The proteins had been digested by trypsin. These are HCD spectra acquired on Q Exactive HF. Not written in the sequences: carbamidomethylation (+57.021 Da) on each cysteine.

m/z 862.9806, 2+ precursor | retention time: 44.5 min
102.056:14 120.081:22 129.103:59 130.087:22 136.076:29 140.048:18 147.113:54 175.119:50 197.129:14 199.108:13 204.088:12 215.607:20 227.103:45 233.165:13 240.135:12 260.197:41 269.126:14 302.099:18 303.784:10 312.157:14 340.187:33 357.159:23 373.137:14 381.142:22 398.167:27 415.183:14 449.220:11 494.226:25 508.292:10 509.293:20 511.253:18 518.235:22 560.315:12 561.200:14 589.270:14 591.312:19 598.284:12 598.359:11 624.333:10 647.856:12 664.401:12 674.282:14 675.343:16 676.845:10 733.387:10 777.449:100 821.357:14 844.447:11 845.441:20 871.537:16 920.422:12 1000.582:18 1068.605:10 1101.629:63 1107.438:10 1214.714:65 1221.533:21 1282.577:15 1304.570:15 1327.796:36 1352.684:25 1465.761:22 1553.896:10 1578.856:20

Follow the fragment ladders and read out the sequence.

At charge 2+, a precursor m/z of 862.9806 gives a neutral mass of 1723.947 Da.

Take water plus a proton (19.018) as the start and read the y series from the C-terminus:
y1 147.113: +128.095 = K
y2 260.197: +113.084 = L/I
y(n) 871.537: +611.340 = an unresolved gap
y(n) 1000.582: +129.045 = E
y(n) 1101.629: +101.047 = T
y(n) 1214.714: +113.085 = L/I
y(n) 1327.796: +113.082 = L/I
y(n) 1553.896: +226.100 = maybe E + P; order not shown
Whole peptide (MH+) minus the last y ion: 171.06 = maybe G + N; order not shown

b series from the N-terminal end, starting value H+ (1.007):
b(n) 269.126: +268.119 = maybe H + M; order not shown
b(n) 398.167: +129.041 = E
b(n) 511.253: +113.086 = L/I
b(n) 624.333: +113.080 = L/I
b(n) 1352.684: +728.351 = an unresolved gap
b(n) 1465.761: +113.077 = L/I
b(n) 1578.856: +113.095 = L/I
Last b ion to MH+ minus water: 128.09 = K

Between the cleavages of b 269.126 and y 1553.896, by the precursor mass: 97.06 = P
Between the cleavages of b 1352.684 and y 871.537, by the precursor mass: 498.26 = an unresolved gap

Reading, N- to C-terminus: [gap 171.06]PELLTE[gap 498.26]LLK (unresolved stretches are given as masses). Read L as L or I.

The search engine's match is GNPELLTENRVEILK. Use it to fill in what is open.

171.06 = GN (calculated 171.064)
498.26 = NRVE (calculated 498.255)
Its calculated mass is 1723.947 Da, and the precursor gives 1723.947.

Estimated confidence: very high, 99%
Labelled peaks: 102.056: Imm-E | 129.103: y1-H2O | 130.087: y1-NH3 | 147.113: y1 | 199.108: int PE-CO | 227.103: int PE | 260.197: y2 | 269.126: b3 | 340.187: int PEL | 381.142: b4-NH3 | 398.167: b4 | 494.226: b5-NH3 | 511.253: b5 | 624.333: b6 | 664.401: y11++ | 676.845: b12++ | 733.387: b13++ | 777.449: y13++ | 871.537: y7 | 1000.582: y8 | 1101.629: y9 | 1214.714: y10 | 1327.796: y11 | 1352.684: b12 | 1465.761: b13 | 1553.896: y13 | 1578.856: b14